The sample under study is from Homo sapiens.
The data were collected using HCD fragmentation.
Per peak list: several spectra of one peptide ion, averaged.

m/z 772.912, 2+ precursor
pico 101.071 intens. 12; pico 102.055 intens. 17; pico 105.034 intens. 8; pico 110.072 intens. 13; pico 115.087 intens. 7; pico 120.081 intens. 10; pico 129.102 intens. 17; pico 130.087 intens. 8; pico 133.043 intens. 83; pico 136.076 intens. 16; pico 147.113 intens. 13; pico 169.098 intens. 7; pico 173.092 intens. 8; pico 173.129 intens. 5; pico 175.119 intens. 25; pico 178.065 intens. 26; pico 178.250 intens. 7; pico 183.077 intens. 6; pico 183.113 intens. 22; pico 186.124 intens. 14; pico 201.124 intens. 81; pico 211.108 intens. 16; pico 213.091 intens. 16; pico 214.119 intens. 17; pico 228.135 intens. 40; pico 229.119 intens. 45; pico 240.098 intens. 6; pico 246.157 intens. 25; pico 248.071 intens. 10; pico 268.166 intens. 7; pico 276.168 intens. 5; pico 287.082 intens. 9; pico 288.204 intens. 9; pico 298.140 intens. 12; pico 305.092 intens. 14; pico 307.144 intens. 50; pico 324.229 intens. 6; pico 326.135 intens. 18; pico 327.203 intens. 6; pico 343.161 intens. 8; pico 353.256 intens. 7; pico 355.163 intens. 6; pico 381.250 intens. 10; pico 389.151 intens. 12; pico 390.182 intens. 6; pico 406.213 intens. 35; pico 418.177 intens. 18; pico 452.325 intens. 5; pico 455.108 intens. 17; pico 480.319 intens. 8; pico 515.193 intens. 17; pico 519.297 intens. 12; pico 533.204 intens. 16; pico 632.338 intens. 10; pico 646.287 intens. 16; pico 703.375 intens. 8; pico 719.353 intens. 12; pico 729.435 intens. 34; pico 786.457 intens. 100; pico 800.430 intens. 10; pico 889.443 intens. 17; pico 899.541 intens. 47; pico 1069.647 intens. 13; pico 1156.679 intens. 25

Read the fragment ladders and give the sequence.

A neutral mass of 1543.809 Da follows from the precursor at m/z 772.912 with charge 2+.

y ions, from the C-terminus, starting at water plus a proton (19.018):
y1 147.113: +128.095 = K
y ion 307.144: +160.031 = a gap, perhaps C + G
y ion 406.213: +99.069 = V
y ion 519.297: +113.084 = L/I
y ion 729.435: +210.138 = a gap, perhaps L/I + P
y ion 786.457: +57.022 = G
y ion 899.541: +113.084 = L/I
y ion 1069.647: +170.106 = a gap, perhaps A + V, or G + L/I
y ion 1156.679: +87.032 = S
Intact peptide (MH+) less the final y ion: 388.14 = a stretch of undetermined residues

From a start of one proton (1.007), the b ions read from the N-terminal end:
b2 229.119: +228.112 = a gap, perhaps D + L/I, or E + V, or M + P
b ion 389.151: +160.032 = a gap, perhaps C + G
b ion 533.204: +144.053 = a gap, perhaps G + S
b ion 646.287: +113.083 = L/I

Between the cleavages of b 533.204 and y 1069.647, by the precursor mass: 57.03 = G

So far the sequence reads (228.112 Da)(160.032 Da)SGLLG(210.138 Da)LV(160.031 Da)K, with masses in place of the unread parts. Mass does not tell L from I, so L stands for either.

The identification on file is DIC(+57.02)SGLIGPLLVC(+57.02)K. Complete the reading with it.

- DI: calculated 228.111, observed 228.112
- C(+57.02): calculated 160.031, observed 160.032
- PL: calculated 210.137, observed 210.138
- C(+57.02): calculated 160.031, observed 160.031
Peptide mass: 1543.810 Da (calculated).

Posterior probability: 0.99
Fragment assignments:
| m/z | ion |
|---|---|
| 129.102 | y1-18 |
| 130.087 | y1-17 |
| 133.043 | imm. C(cam) |
| 147.113 | y1 |
| 201.124 | a2 |
| 211.108 | b2-18 |
| 229.119 | b2 |
| 248.071 | internal-C(+57.02)S |
| 268.166 | internal-IGP |
| 287.082 | internal-C(+57.02)SG-18 |
| 305.092 | internal-C(+57.02)SG |
| 307.144 | y2 |
| 324.229 | internal-PLL |
| 381.250 | internal-LIGP |
| 389.151 | b3 |
| 406.213 | y3 |
| 418.177 | internal-IC(+57.02)SG |
| 515.193 | b5-18 |
| 519.297 | y4 |
| 533.204 | b5 |
| 646.287 | b6 |
| 729.435 | y6 |
| 786.457 | y7 |
| 899.541 | y8 |
| 1069.647 | y10 |
| 1156.679 | y11 |